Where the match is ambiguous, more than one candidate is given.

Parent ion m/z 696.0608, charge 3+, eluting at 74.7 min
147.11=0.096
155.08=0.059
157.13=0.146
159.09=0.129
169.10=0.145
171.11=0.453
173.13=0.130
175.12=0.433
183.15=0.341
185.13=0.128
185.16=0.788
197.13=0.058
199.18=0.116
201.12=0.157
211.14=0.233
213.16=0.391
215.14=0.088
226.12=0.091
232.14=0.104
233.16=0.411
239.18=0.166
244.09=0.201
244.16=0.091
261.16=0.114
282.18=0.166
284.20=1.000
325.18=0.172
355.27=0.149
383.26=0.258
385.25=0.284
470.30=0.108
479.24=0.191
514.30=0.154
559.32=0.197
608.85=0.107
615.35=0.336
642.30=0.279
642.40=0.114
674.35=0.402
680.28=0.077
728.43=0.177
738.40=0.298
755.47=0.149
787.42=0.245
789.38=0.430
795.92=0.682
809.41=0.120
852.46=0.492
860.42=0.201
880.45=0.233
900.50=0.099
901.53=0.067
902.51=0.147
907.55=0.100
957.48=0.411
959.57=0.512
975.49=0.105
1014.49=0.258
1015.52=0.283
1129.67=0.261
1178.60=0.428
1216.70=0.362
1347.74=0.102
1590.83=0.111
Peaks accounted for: y1 +R (175.12), y3 +PL (385.25), y4 +E (514.30), y6 +LK (755.47), y8 +GF (959.57), y10 +GI (1129.67), y11 +S (1216.70), y11^2+ (608.85), y12 +M (1347.74), y14^2+ +GA (738.40), y15 +D (1590.83), y15^2+ (795.92), y16^2+ +I (852.46), b2 +GI (171.11), b3 +L (284.20), b4 +V (383.26), a4 (355.27), DGA internal (244.09)
Candidates:
  GILVIDGAMSGIGFLKEPLR (0.99)
Modified residues: none
Elemental formula: C95H160N24O26S
Error: -2.4 ppm
Explained intensity: 39%
Bonds covered: 13 of 19
Species: Moorella thermoacetica
Measured neutral mass: 2085.161 Da
Residues the ladder does not order: G1-I2, G7-A8, G11-I12, G13-F14, L15-K16, P18-L19

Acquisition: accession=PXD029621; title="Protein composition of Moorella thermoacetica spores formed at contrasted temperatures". The biological source of the sample is Moorella thermoacetica ATCC 39073. Experimental condition: strain: ATCC 39073; material: spores; treatment: sporulation at 55 °C; medium: meat liver agar; extract: total spore protein extract. The protein sample was treated with trypsin for digestion. Recorded with HCD fragmentation (instrument: Exactive Plus).